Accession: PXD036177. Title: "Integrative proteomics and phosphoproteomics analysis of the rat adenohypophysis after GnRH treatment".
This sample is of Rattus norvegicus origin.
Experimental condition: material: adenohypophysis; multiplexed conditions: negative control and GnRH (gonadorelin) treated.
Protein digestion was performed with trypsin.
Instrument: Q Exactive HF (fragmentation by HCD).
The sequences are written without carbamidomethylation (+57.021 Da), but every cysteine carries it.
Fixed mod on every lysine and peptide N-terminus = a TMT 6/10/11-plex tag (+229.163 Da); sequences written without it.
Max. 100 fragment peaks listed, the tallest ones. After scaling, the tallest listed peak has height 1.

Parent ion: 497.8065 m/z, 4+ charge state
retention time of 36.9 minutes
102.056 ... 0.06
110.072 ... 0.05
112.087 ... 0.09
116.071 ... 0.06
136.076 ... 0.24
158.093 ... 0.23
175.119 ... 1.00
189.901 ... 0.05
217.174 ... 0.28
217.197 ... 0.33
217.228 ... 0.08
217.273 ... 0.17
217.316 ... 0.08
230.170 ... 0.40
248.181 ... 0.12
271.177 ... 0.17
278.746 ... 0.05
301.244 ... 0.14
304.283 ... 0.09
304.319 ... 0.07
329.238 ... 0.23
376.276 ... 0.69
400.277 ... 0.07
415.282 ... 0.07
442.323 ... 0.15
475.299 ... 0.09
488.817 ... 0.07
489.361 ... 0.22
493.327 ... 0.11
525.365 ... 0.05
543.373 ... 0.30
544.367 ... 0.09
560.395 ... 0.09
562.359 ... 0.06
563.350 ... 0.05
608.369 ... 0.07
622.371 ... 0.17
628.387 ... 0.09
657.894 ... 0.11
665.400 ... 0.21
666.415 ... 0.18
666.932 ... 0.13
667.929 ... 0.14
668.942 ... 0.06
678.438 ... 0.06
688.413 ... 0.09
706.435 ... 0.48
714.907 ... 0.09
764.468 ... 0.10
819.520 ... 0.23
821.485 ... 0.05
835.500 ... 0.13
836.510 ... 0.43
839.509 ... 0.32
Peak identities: y1 = 376.276; cleaved tag = 230.170; y3-NH3 = 543.373; y2 = 489.361; b7²⁺ = 622.371; b5²⁺ = 493.327; b8²⁺ = 657.894; y3 = 560.395; b4 = 628.387; b9²⁺ = 714.907; b2 = 400.277; Imm-E = 102.056
Peptide candidates:
  GILDKEEANAIK, probability 0.99
Modified residues: only the fixed ones; Elemental formula: C80[13C]12H157N18[15N]3O26; Monoisotopic mass: 1987.1922 Da; Explained intensity: 26%; From protein: Secretogranin-3 (Scg3, P47868); Precursor neutral mass: 1987.197 Da; Order taken from the database: G1-I2, L3-D4